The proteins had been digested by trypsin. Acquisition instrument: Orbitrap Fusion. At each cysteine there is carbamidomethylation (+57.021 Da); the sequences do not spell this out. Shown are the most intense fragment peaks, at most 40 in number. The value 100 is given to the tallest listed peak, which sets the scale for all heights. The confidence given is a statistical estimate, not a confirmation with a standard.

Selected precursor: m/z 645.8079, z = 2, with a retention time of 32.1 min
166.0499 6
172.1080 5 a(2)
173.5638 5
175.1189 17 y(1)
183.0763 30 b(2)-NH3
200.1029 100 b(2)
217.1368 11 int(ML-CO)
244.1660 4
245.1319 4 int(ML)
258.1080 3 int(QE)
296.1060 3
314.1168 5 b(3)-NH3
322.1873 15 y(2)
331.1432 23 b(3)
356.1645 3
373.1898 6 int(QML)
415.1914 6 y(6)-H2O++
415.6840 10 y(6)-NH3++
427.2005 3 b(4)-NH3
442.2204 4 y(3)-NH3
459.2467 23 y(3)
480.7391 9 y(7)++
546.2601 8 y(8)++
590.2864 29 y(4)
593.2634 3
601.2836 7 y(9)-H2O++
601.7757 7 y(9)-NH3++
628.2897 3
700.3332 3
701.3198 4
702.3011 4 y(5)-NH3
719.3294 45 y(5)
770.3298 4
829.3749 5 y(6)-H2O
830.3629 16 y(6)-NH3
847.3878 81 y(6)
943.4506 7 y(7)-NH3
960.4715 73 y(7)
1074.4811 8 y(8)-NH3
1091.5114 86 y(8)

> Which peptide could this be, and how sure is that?
AQMLQEMHFR, very high

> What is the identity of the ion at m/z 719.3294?
Peak m/z 719.3294 -> y(5): the last 5 residues (EMHFR), charge 1+.

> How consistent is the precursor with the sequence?
The m/z calculates to 645.8077, so the error is +0.3 ppm.